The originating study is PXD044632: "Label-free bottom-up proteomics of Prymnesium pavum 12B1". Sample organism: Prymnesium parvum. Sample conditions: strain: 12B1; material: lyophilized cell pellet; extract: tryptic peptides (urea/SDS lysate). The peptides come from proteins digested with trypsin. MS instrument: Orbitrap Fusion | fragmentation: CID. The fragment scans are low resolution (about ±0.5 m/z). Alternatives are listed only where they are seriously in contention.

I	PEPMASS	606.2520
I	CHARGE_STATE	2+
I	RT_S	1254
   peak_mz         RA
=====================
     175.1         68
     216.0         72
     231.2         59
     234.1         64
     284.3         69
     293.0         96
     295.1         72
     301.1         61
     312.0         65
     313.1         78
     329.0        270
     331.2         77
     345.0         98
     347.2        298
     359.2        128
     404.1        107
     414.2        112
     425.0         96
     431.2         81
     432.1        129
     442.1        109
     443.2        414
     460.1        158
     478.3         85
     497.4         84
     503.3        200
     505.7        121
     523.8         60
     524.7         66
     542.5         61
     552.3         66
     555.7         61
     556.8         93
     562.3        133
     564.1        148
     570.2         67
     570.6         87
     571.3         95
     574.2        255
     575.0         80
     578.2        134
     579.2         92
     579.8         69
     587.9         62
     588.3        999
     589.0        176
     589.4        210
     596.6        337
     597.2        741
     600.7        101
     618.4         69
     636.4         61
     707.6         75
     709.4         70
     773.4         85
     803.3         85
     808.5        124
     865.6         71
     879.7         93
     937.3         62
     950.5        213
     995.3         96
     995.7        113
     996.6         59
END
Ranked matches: {"TC(+57.02)M(+15.99)QGDVEQK": "99%"}
Modifications: carbamidomethylation on C2 and oxidation on M3; Formula: C46H78N14O20S2; Precursor error: -5.3 ppm; Matched intensity: 19%; Bonds covered: 7 of 9; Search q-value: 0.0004; From protein: Mitochondrial carrier protein (AB1Y20_020160, A0AB34JWA7); Residues: 208-217
Annotated peaks: 234.1 -> a2; 404.1 -> y3; 503.3 -> y4; 555.7 -> y9^2; 597.2 -> parent-H2O^2; 618.4 -> y5; 709.4 -> b6; 803.3 -> y7; 937.3 -> b8; 950.5 -> y8